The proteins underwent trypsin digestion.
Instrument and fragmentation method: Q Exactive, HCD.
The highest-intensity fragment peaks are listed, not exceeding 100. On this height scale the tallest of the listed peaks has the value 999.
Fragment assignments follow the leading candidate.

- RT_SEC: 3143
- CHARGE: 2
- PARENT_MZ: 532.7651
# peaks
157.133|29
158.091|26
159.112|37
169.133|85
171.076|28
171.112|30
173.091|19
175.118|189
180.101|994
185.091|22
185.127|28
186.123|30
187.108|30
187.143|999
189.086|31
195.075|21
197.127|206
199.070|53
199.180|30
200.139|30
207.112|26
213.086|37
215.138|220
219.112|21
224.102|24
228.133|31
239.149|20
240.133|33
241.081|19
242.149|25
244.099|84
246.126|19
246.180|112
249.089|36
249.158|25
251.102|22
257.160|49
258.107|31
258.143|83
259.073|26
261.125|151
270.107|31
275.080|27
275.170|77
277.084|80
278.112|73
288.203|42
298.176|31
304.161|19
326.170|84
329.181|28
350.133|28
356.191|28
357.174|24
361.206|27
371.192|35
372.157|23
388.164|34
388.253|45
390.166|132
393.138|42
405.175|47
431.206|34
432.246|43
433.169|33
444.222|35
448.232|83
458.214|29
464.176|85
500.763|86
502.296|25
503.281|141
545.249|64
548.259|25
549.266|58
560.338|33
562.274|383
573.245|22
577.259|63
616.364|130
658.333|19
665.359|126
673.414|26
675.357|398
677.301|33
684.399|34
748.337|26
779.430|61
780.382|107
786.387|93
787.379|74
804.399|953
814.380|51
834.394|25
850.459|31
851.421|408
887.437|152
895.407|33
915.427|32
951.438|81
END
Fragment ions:
y1 +R: 175.12
y2 +I: 288.20
y3 +C[Carbamidomethyl]: 448.23
y4 +N: 562.27
y5 +I: 675.36
y6 +E: 804.40
y7 +M[Oxidation]: 951.44
b2 +LM[Oxidation]: 261.13
b3 +E: 390.17
y1-17: 158.09
y3-17: 431.21
y4-17: 545.25
y5-17: 658.33
y6-18: 786.39
y6-17: 787.38
y7-64: 887.44
b2-64: 197.13
b3-64: 326.17
b3-18: 372.16
prec-64(2+): 500.76
int EIN: 357.17
int INC[Carbamidomethyl]: 388.16
Possible peptides:
1. LM[Oxidation]EINC[Carbamidomethyl]IR 99%
Molecular formula: C43H77N13O14S2 | Error: +0.2 ppm | Backbone bonds with an ion: 7 of 7 | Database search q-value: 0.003 | Order taken from the database: none